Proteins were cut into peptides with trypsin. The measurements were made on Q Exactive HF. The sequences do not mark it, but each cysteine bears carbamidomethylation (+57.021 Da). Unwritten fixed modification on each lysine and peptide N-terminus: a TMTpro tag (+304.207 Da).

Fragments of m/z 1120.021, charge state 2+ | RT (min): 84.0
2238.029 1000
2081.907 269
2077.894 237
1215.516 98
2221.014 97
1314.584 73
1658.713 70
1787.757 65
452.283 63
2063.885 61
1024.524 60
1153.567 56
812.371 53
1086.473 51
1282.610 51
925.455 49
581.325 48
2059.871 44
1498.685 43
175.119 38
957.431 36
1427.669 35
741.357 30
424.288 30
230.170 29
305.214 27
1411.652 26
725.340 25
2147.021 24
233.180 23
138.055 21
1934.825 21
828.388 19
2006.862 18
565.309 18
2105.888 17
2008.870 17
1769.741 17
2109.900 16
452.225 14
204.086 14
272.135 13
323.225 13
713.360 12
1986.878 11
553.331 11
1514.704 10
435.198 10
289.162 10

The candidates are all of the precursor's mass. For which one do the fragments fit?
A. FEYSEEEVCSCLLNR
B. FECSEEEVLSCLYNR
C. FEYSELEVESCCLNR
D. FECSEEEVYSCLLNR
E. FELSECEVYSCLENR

Option B, FECSEEEVLSCLYNR. Matched b and y ions by option: 6 for A, 24 for B, 6 for C, 18 for D and 6 for E.

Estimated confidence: 99%
Peak annotations: 175.119: y1, 272.135: y2-17, 289.162: y2, 305.214: whole tag, 424.288: a1, 435.198: y3-17, 452.225: y3, 452.283: b1, 553.331: a2, 565.309: y4, 581.325: b2, 713.360: a3, 725.340: y5, 741.357: b3, 812.371: y6, 828.388: b4, 925.455: y7, 957.431: b5, 1024.524: y8, 1086.473: b6, 1153.567: y9, 1215.516: b7, 1282.610: y10, 1314.584: b8, 1411.652: y11, 1427.669: b9, 1498.685: y12, 1514.704: b10, 1658.713: y13, 1769.741: y14-18, 1787.757: y14